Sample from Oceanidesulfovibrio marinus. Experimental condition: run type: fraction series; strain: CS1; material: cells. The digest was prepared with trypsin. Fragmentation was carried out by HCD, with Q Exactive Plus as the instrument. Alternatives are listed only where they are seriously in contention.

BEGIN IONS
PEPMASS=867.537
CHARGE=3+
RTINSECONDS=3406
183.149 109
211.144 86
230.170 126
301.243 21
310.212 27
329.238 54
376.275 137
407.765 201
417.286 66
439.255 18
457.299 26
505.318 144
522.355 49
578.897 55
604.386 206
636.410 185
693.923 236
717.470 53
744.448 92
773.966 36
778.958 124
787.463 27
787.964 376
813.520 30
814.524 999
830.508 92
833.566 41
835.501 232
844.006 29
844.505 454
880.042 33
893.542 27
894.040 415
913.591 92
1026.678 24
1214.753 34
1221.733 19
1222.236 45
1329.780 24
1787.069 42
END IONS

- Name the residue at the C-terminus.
  Lysine [K].

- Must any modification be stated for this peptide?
  Yes. Mods: a TMT 6/10/11-plex tag on the N-terminus, a TMT 6/10/11-plex tag on K3 and a TMT 6/10/11-plex tag on K17.

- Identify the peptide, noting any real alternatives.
  [TMT6plex]-VFK[TMT6plex]PLLDDTSLVPIVEK[TMT6plex]
Conf.: 0.99
Other contenders: none close

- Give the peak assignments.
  {"y1": 376.275, "y2": 505.318, "y3": 604.386, "y4": 717.470, "y5": 814.524, "y5++": 407.765, "y6": 913.591, "y6++": 457.299, "y7": 1026.678, "y9": 1214.753, "y10": 1329.780, "b1": 329.238, "b3": 833.566, "b3++": 417.286, "b5++": 522.355, "b6++": 578.897, "b7++": 636.410, "b8++": 693.923, "b9++": 744.448, "b10++": 787.964, "b11++": 844.505, "b12": 1787.069, "b12++": 894.040, "b10-H2O++": 778.958, "b11-H2O++": 835.501, "a1": 301.243, "internal PL-CO": 183.149, "internal PL": 211.144, "internal LVP": 310.212, "internal PLLD": 439.255, "tag ion": 230.170}